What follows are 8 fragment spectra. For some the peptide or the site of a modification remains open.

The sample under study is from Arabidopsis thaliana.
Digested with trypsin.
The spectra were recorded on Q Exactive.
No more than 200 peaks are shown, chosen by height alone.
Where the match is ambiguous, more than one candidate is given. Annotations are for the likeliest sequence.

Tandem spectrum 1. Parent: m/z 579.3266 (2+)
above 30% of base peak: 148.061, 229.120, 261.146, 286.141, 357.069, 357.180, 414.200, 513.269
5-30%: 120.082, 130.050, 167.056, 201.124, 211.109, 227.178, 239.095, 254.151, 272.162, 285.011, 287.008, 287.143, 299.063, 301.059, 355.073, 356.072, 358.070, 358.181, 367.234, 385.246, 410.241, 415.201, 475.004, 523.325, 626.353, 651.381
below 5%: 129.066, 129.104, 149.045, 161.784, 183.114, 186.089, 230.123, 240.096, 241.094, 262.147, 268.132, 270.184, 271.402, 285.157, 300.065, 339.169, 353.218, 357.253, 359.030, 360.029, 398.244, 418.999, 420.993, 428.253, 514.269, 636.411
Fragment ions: y(1) = 148.061, y(2) = 261.146, b(1) = 130.050, b(2) = 229.120, b(3) = 286.141, b(4) = 357.180, b(5) = 414.200, b(6) = 513.269, b(7) = 626.353, b(2)-H2O = 211.109, b(3)-H2O = 268.132, b(4)-H2O = 339.169, a(2) = 201.124, int. GA = 129.066, int. GAG = 186.089, int. IL = 227.178, int. IGT-H2O = 254.151, int. GVI = 270.184, int. IGT = 272.162, int. VGAG = 285.157, int. IGTI = 385.246, b(2) isotope = 230.123, y(2) isotope = 262.147, b(3) isotope = 287.143, b(4) isotope = 358.181, b(5) isotope = 415.201, b(6) isotope = 514.269
Candidate peptides: {"(fo)-TVGAGVIGTILE": "probable, 90%"}

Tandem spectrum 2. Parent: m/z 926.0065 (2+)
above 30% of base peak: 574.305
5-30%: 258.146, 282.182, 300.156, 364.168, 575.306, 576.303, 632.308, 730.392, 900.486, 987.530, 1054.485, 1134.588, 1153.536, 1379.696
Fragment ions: y(3) = 364.168, y(5) = 574.305, y(7) = 730.392, y(9) = 900.486, y(10) = 987.530, y(11) = 1134.588, y(14) = 1379.696, b(3)-H2O = 282.182, int. SVA = 258.146, y(5) isotope = 575.306
Candidate peptides: {"VLSVASSAFSGIGVPLC(cam)GK isolated at M+2": "probable, 90%"}

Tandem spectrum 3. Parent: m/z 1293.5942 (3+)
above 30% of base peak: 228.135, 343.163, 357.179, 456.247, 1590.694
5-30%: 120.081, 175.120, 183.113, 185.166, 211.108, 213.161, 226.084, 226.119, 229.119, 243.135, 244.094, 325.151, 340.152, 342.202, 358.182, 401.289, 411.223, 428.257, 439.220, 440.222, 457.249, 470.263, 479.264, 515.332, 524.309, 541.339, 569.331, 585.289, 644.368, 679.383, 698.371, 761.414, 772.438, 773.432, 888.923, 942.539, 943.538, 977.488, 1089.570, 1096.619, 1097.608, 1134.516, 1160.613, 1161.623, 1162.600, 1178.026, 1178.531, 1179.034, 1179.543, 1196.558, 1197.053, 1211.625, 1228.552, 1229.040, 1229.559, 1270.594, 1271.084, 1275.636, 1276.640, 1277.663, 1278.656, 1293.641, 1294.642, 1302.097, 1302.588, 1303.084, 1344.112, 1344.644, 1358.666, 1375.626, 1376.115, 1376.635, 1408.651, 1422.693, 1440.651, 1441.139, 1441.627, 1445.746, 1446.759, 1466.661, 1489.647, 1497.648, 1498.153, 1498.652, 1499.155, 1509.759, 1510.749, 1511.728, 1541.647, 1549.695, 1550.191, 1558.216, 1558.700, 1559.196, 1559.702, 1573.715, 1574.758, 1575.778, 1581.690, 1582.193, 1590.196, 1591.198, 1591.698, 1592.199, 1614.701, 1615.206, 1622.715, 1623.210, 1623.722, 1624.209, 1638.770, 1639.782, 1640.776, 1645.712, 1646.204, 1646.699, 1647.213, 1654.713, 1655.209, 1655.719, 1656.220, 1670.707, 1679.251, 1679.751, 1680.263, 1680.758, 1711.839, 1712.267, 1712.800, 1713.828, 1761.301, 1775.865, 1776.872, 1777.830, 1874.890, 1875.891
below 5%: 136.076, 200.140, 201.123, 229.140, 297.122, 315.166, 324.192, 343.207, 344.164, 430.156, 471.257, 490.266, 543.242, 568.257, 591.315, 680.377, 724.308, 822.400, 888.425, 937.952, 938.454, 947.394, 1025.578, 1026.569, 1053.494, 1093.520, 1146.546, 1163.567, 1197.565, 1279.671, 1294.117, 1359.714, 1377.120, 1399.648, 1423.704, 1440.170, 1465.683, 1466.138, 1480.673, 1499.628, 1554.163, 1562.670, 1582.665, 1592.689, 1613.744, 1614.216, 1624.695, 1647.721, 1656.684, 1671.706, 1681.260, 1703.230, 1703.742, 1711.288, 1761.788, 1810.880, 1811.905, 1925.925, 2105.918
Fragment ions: y(1) = 175.120, y(3) = 401.289, y(4) = 515.332, y(5) = 644.368, y(6) = 772.438, y(8) = 942.539, y(9) = 1089.570, y(10) = 1160.613, y(11) = 1275.636, y(12) = 1422.693, y(13) = 1509.759, y(14) = 1638.770, y(15) = 1775.865, y(15)++ = 888.425, y(16) = 1874.890, y(16)++ = 937.952, y(19)++ = 1134.516, y(20)++ = 1178.026, y(21)++ = 1228.552, y(22)++ = 1302.097, y(23)++ = 1375.626, y(24)++ = 1440.170, y(25)++ = 1497.648, y(27)++ = 1590.694, y(28)++ = 1655.209, y(30)++ = 1761.301, b(2) = 228.135, b(3) = 357.179, b(4) = 456.247, b(5) = 569.331, b(6) = 698.371, y(9)-CH4SO = 1025.578, y(10)-CH4SO = 1096.619, y(13)-CH4SO = 1445.746, y(15)-CH4SO = 1711.839, y(21)-CH4SO++ = 1196.558, y(27)-CH4SO++ = 1558.700, y(27)-H2O++ = 1581.690, y(28)-CH4SO++ = 1623.210, y(29)-NH3++ = 1703.230, b(2)-NH3 = 211.108, b(3)-NH3 = 340.152, b(4)-NH3 = 439.220, a(2) = 200.140, a(5) = 541.339, int. VL-CO = 185.166, int. EV-CO = 201.123, int. VL = 213.161, int. NE-H2O = 226.084, int. EV = 229.119, int. LE = 243.135, int. NE = 244.094, int. EVL-H2O = 324.192, int. NEV-H2O = 325.151, int. EVL = 342.202, int. NEV = 343.163, int. ENLL = 470.263, Imm-F = 120.081, Imm-Y = 136.076, b(2) isotope = 229.140, int. EVL isotope = 343.207, int. NEV isotope = 344.164, b(3) isotope = 358.182, b(4)-NH3 isotope = 440.222, b(4) isotope = 457.249, y(15)++ isotope = 888.923, y(16)++ isotope = 938.454, y(8) isotope = 943.538, y(10) isotope = 1161.623, y(20)++ isotope = 1178.531, y(20)++ 2nd isotope = 1179.034, y(20)++ 3rd isotope = 1179.543, y(21)-CH4SO++ isotope = 1197.053, y(21)-CH4SO++ 2nd isotope = 1197.565, y(11) isotope = 1276.640, y(22)++ isotope = 1302.588, y(22)++ 2nd isotope = 1303.084, y(12) isotope = 1423.704, y(13)-CH4SO isotope = 1446.759, y(25)++ isotope = 1498.153, y(25)++ 2nd isotope = 1498.652, y(25)++ 3rd isotope = 1499.155, y(27)-CH4SO++ isotope = 1559.196, y(27)-CH4SO++ 2nd isotope = 1559.702, y(27)-H2O++ isotope = 1582.193, y(27)++ isotope = 1591.198, y(27)++ 2nd isotope = 1591.698, y(27)++ 3rd isotope = 1592.199, y(28)-CH4SO++ isotope = 1623.722, y(14) isotope = 1639.782, y(14) 2nd isotope = 1640.776, y(28)++ isotope = 1655.719, y(28)++ 2nd isotope = 1656.220, y(29)-NH3++ isotope = 1703.742, y(30)++ isotope = 1761.788, y(15) isotope = 1776.872, y(16) isotope = 1875.891
Candidate peptides: {"LNEVLEGQ(deam)DEFFTSYDDVHESFDAM(ox)GLQENLLR isolated at M+1": "likely, 65%", "LNEVLEGQDEFFTSYDDVHESFDAM(ox)GLQENLLR isolated at M+2": "unlikely, 25%"}
The extra dalton could be deamidation or an isotope peak.

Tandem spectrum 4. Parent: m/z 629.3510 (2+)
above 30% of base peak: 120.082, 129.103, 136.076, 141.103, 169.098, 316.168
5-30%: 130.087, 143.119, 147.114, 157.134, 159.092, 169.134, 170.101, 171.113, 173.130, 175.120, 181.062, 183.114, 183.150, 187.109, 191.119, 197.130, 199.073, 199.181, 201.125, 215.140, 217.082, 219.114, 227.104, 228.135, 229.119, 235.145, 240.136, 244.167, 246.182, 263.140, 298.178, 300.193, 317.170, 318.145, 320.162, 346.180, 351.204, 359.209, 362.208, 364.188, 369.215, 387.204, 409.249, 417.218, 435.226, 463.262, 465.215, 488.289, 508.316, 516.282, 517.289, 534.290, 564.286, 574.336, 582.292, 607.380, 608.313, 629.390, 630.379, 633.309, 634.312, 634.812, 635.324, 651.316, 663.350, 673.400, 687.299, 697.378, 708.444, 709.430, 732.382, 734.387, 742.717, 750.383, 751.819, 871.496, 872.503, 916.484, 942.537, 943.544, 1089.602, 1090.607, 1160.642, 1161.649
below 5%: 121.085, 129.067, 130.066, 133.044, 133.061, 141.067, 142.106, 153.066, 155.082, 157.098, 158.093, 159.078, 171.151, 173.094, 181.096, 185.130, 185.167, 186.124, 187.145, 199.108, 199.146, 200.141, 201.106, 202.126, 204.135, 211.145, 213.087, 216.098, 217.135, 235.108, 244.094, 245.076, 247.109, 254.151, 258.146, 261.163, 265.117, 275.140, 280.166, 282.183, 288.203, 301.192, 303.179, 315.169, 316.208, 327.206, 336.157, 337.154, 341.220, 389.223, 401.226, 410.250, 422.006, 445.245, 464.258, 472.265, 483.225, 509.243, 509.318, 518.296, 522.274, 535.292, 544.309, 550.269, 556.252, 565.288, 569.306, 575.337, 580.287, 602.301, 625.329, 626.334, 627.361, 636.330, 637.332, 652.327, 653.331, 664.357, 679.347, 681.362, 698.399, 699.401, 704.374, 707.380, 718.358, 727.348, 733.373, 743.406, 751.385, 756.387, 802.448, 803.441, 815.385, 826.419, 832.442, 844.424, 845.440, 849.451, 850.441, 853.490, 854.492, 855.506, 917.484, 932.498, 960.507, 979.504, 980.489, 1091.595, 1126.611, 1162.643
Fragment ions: y(1) = 147.114, y(2) = 246.182, y(3) = 409.249, y(4) = 508.316, y(5) = 607.380, y(7) = 871.496, y(8) = 942.537, y(9) = 1089.602, y(10) = 1160.642, b(2) = 169.098, b(3) = 316.168, b(4) = 387.204, b(5) = 550.269, b(6) = 651.316, b(7) = 750.383, b(8) = 849.451, y(1)-H2O = 129.103, y(1)-NH3 = 130.087, y(7)-H2O = 853.490, y(8)-NH3++ = 463.262, b(6)-H2O = 633.309, b(7)-H2O = 732.382, a(2) = 141.103, a(4) = 359.209, a(5) = 522.274, int. VV-CO = 171.151, int. TV-CO = 173.130, int. TV-H2O = 183.114, int. AF-CO = 191.119, int. VV = 199.146, int. TV = 201.125, int. AF = 219.114, int. AY = 235.108, int. VY-CO = 235.145, int. VY = 263.140, int. TVV-H2O = 282.183, int. TVV = 300.193, int. AYT-H2O = 318.145, int. AYT = 336.157, int. YTV-H2O = 346.180, int. VVY = 362.208, int. YTV = 364.188, int. AYTV = 435.226, int. FAYT = 483.225, Imm-F = 120.082, Imm-Y = 136.076, Imm-F isotope = 121.085, a(2) isotope = 142.106, b(2) isotope = 170.101, int. TV isotope = 202.126, b(3) isotope = 317.170, y(3) isotope = 410.250, y(4) isotope = 509.318, b(7) isotope = 751.385, y(7)-H2O isotope = 854.492, y(7) isotope = 872.503, y(8) isotope = 943.544, y(9) isotope = 1090.607, y(10) isotope = 1161.649, y(10) 2nd isotope = 1162.643
Candidate peptides: {"PAFAYTVVYVK": "confident, 99%"}

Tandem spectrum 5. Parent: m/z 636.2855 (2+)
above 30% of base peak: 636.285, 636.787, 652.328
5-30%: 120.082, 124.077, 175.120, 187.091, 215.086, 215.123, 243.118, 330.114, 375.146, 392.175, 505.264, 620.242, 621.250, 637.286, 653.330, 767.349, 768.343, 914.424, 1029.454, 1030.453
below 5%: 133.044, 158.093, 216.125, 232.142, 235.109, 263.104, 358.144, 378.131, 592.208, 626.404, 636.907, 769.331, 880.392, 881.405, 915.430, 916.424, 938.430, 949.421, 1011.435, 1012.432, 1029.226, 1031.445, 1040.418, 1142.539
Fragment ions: no ion series assigned
Candidate peptides: unknown

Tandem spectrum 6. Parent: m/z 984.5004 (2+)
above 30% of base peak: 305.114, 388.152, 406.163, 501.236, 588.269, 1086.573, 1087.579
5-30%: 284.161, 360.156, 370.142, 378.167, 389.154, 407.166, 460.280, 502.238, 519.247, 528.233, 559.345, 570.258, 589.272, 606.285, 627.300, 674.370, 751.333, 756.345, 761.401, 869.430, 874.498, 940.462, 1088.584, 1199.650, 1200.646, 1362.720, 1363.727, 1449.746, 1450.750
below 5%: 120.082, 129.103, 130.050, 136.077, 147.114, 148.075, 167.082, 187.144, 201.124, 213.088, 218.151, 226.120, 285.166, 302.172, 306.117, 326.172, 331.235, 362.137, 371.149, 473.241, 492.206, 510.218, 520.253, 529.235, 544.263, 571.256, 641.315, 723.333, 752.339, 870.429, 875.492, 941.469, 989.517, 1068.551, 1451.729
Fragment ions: y(1) = 147.114, y(2) = 218.151, y(3) = 331.235, y(4) = 460.280, y(5) = 559.345, y(6) = 674.370, y(7) = 761.401, y(8) = 874.498, y(9) = 989.517, y(10) = 1086.573, y(11) = 1199.650, y(12) = 1362.720, y(13) = 1449.746, b(2) = 305.114, b(3) = 406.163, b(4) = 519.247, b(5) = 606.285, y(1)-H2O = 129.103, y(2)-NH3 = 201.124, y(10)-H2O = 1068.551, b(3)-H2O = 388.152, b(4)-H2O = 501.236, b(5)-H2O = 588.269, b(6)-H2O = 751.333, a(1) = 148.075, a(3) = 378.167, int. PD = 213.088, int. TLS-H2O = 284.161, int. TLS = 302.172, int. LPD = 326.172, int. PDLSD = 528.233, int. PDLSDV = 627.300, Imm-F = 120.082, Imm-Y = 136.077, int. TLS-H2O isotope = 285.166, b(2) isotope = 306.117, b(3)-H2O isotope = 389.154, b(3) isotope = 407.166, b(4)-H2O isotope = 502.238, b(4) isotope = 520.253, int. PDLSD isotope = 529.235, b(5)-H2O isotope = 589.272, b(6)-H2O isotope = 752.339, y(10) isotope = 1087.579, y(10) 2nd isotope = 1088.584, y(11) isotope = 1200.646, y(12) isotope = 1363.727, y(13) isotope = 1450.750
Candidate peptides: {"(fo)-FETLSYLPDLSDVELAK": "probable, 90%"}

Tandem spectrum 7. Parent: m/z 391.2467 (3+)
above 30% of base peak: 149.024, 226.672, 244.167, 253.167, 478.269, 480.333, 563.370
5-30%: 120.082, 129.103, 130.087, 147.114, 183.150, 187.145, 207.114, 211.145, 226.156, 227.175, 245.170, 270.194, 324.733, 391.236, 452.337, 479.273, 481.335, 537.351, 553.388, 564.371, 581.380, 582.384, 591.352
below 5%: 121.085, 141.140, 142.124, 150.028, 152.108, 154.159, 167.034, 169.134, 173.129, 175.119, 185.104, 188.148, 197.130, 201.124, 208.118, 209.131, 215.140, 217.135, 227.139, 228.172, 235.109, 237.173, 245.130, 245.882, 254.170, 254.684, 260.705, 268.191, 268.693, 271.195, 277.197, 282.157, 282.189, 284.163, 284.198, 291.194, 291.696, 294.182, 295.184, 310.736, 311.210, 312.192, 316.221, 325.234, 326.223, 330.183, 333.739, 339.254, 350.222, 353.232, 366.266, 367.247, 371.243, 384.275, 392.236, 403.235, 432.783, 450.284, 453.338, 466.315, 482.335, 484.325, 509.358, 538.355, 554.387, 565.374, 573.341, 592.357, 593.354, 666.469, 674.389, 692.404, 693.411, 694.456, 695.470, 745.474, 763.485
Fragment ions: y(1) = 147.114, y(2) = 244.167, y(4) = 478.269, y(5) = 591.352, y(6) = 692.404, b(2) = 270.194, b(3) = 367.247, b(4) = 480.333, b(5) = 581.380, b(5)++ = 291.194, y(1)-H2O = 129.103, y(1)-NH3 = 130.087, y(2)-H2O = 226.156, y(2)-NH3 = 227.139, y(5)-H2O = 573.341, y(6)-H2O = 674.389, b(2)-NH3 = 253.167, b(3)-NH3 = 350.222, b(5)-H2O = 563.370, b(5)-H2O++ = 282.189, b(7)-H2O = 763.485, a(3) = 339.254, a(4) = 452.337, a(5) = 553.388, int. LS-CO = 173.129, int. PL-CO = 183.150, int. LT-CO = 187.145, int. LT-H2O = 197.130, int. LS = 201.124, int. SF-CO = 207.114, int. PL = 211.145, int. LT = 215.140, int. FP-CO = 217.135, int. SF = 235.109, int. FP = 245.130, int. PLT-H2O = 294.182, int. PLT = 312.192, Imm-F = 120.082, Imm-F isotope = 121.085, int. LT-CO isotope = 188.148, int. SF-CO isotope = 208.118, y(2) isotope = 245.170, b(2)-NH3 isotope = 254.170, b(2) isotope = 271.195, b(5)++ isotope = 291.696, int. PLT-H2O isotope = 295.184, a(4) isotope = 453.338, y(4) isotope = 479.273, b(4) isotope = 481.335, b(4) 2nd isotope = 482.335, a(5) isotope = 554.387, b(5)-H2O isotope = 564.371, b(5)-H2O 2nd isotope = 565.374, b(5) isotope = 582.384, y(5) isotope = 592.357, y(6) isotope = 693.411
Candidate peptides: {"LRPLTLSFPK": "confident, 99%"}

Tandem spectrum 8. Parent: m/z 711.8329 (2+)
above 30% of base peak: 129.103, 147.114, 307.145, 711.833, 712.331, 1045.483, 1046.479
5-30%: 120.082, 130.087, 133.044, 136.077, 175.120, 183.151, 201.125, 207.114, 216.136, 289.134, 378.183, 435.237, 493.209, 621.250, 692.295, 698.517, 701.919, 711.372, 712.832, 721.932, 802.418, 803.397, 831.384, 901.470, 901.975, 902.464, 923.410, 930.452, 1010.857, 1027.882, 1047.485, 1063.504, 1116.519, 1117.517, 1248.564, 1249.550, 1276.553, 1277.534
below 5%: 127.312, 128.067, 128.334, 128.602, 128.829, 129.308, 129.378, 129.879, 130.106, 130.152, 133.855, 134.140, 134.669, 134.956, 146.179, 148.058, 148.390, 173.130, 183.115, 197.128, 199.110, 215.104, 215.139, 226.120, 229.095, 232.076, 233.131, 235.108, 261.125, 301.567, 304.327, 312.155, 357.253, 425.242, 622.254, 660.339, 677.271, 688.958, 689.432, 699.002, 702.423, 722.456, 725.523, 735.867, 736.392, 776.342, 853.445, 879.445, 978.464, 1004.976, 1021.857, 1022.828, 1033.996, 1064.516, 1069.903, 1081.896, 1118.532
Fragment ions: y(1) = 147.114, y(2) = 307.145, y(3) = 378.183, y(4) = 493.209, y(7) = 802.418, b(5) = 621.250, b(7) = 831.384, b(8) = 930.452, b(9) = 1045.483, b(10) = 1116.519, b(11) = 1276.553, y(1)-H2O = 129.103, y(1)-NH3 = 130.087, y(2)-H2O = 289.134, a(7) = 803.397, a(8) = 902.464, a(11) = 1248.564, p++ = 711.833, int. VD = 215.104, int. AC(cam) = 232.076, int. PIVD = 425.242, Imm-C(cam) = 133.044, Imm-Y = 136.077, b(5) isotope = 622.254, p++ isotope = 712.331, p++ 2nd isotope = 712.832, b(9) isotope = 1046.479, b(9) 2nd isotope = 1047.485, b(10) isotope = 1117.517
Candidate peptides: {"C(pyrocam)TGYRPIVDAC(cam)K": "unlikely, 30%", "C(pyrocam)TGYRPLVDAC(cam)K": "unlikely, 30%"}
The I/L forms fit the peaks equally well.